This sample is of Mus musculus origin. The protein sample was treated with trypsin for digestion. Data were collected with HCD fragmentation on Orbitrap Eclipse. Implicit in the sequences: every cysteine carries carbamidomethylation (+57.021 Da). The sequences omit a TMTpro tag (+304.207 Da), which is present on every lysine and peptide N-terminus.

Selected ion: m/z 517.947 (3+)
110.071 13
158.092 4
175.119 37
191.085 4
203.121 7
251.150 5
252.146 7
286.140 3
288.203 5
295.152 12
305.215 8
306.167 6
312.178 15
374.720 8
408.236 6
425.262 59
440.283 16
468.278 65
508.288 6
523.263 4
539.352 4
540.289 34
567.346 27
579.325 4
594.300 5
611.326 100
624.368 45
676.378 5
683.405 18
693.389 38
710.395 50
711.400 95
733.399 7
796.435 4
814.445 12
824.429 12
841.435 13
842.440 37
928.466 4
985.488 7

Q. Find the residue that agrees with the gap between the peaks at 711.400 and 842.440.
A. Here the gap is 131.040, a match for methionine (M) with its residue mass of 131.040.

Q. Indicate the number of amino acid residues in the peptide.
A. Residue count: 11.

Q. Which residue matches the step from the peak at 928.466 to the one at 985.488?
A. Between the peaks lies a gap of 57.022, matching glycine (G), for which the residue mass is 57.021.

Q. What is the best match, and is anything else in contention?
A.
1. YVGSMVADIHR (0.99)

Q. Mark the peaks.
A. H immonium (110.071), y1-17 (158.092), y1 (175.119), int IH (251.150), int VAD (286.140), y2-17 (295.152), cleaved tag (305.215), y5^2+ (306.167), y2 (312.178), y3-17 (408.236), y3 (425.262), a1 (440.283), b1 (468.278), y4-17 (523.263), a2 (539.352), y4 (540.289), b2 (567.346), y5-17 (594.300), y5 (611.326), b3 (624.368), a4 (683.405), b4-18 (693.389), y6 (710.395), b4 (711.400), a5 (814.445), b5-18 (824.429), y7 (841.435), b5 (842.440), y8 (928.466), y9 (985.488)

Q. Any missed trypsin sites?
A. Zero missed sites.